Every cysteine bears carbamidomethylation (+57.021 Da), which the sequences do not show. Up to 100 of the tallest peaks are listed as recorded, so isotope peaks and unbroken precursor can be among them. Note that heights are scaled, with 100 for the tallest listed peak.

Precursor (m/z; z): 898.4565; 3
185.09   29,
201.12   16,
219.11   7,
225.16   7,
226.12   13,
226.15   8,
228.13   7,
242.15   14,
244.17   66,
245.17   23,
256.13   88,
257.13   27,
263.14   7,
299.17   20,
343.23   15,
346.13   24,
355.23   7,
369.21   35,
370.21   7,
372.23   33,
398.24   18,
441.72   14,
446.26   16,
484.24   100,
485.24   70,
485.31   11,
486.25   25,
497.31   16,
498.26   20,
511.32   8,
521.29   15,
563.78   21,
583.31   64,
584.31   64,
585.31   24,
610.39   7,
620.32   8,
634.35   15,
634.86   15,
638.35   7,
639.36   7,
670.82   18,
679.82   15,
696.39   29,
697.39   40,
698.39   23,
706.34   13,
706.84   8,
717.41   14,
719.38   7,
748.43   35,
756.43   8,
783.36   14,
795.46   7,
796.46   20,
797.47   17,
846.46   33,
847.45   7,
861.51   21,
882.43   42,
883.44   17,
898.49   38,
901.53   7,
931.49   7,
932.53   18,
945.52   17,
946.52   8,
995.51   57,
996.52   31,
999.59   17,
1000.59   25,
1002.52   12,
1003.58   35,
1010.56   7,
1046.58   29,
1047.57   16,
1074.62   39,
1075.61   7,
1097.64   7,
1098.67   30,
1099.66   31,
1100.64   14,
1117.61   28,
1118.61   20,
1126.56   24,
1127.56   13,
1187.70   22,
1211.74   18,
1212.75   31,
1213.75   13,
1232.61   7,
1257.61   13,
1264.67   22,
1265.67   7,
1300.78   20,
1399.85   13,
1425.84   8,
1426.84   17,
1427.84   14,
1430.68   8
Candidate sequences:
1) ADRPDVEVIMMTAFATVETAVEAVK (99%)
Modifications: none
Theoretical neutral mass: 2692.3452 Da
Error: +0.9 ppm
Explained intensity: 24%
Bonds covered: 13 of 24
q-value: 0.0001
From protein: DNA-binding reponse regulator HsfA (hsfA, Q1D1F9)
Residues: 74-98
Species: Myxococcus xanthus
Neutral mass: 2692.348 Da
Residues the ladder does not order: A1-E7, T19-V21, E22-K25
Peak annotations: 446.26 y4 | 717.41 y7 +TAV | 846.46 y8 +E | 945.52 y9 +V | 1046.58 y10 +T | 1117.61 y11 +A | 1264.67 y12 +F | 783.36 b7 | 882.43 b8 +V | 441.72 b8++ | 995.51 b9 +I | 498.26 b9++ | 1126.56 b10 +M | 563.78 b10++ | 1257.61 b11 +M | 679.82 b12++ +T | 670.82 b12-H2O++ | 706.34 b13-H2O++ | 706.84 b13-H2O++ M+1 | 847.45 y8 M+1 | 946.52 y9 M+1 | 996.52 b9 M+1 | 1047.57 y10 M+1 | 1118.61 y11 M+1 | 1127.56 b10 M+1 | 1265.67 y12 M+1

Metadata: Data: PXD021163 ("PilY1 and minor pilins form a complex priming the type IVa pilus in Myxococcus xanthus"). The sample material stems from Myxococcus xanthus DK 1622. Experimental condition: strain: DK1622 derivative. The proteins had been digested by trypsin. Instrument | Q Exactive.